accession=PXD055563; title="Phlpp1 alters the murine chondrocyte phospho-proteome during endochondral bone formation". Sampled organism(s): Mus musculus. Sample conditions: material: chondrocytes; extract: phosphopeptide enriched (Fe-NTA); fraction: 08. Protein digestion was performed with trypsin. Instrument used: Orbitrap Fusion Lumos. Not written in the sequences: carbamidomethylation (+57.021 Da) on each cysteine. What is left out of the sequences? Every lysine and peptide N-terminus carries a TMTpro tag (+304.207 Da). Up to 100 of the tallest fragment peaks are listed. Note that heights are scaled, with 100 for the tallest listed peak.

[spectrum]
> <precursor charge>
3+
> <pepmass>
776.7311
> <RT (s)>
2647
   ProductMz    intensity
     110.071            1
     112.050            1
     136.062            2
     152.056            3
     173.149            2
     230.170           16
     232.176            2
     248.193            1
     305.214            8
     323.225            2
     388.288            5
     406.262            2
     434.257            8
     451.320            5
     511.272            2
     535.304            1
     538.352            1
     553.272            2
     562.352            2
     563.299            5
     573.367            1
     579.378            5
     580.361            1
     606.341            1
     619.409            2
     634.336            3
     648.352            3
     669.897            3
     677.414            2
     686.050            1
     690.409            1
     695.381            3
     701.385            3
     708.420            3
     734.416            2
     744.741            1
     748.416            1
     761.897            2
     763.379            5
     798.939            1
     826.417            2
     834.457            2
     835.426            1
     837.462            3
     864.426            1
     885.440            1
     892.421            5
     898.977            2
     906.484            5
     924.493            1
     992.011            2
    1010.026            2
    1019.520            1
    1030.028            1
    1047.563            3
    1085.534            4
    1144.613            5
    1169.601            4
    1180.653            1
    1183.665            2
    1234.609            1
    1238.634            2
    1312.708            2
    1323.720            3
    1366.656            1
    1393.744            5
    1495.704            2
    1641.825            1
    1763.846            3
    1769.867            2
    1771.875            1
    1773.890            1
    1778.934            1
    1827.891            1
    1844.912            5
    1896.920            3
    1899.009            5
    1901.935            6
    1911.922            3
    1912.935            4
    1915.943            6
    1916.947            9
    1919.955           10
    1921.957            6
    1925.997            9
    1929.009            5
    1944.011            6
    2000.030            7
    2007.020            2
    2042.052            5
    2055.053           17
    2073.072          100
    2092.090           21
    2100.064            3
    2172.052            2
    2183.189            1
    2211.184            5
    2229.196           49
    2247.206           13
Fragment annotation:
- y2 +KQ, 579.378
- y3 +E, 708.420
- y4 +E, 837.462
- b1 +E, 434.257
- b2 +E, 563.299
- b3 +A, 634.336
- b4 +E, 763.379
- b5 +E, 892.421
- y2-NH3, 562.352
- y3-H2O, 690.409
- y5-H3PO4, 906.484
- y6-H3PO4(2+), 669.897
- y7-H3PO4(2+), 734.416
- y8-H3PO4(2+), 798.939
- y9-H3PO4(2+), 834.457
- y10-H3PO4(2+), 898.977
- b7-H3PO4, 1393.744
- b8-H3PO4(2+), 761.897
- b9-H3PO4(2+), 826.417
- a1, 406.262
- a2, 535.304
- a3, 606.341
- a5, 864.426
- tag ion, 305.214
Possible peptides:
  EEAEEKS[Phospho]EEKQ [90%]
PTMs: phosphorylation on S7
Formula: C77[13C]21H162N17[15N]6O38P
Calculated monoisotopic mass: 2327.1715 Da
Cleavages seen: 8 of 10
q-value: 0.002
Protein: Ran-specific GTPase-activating protein (Ranbp1, P34022)
Protein positions: 193-203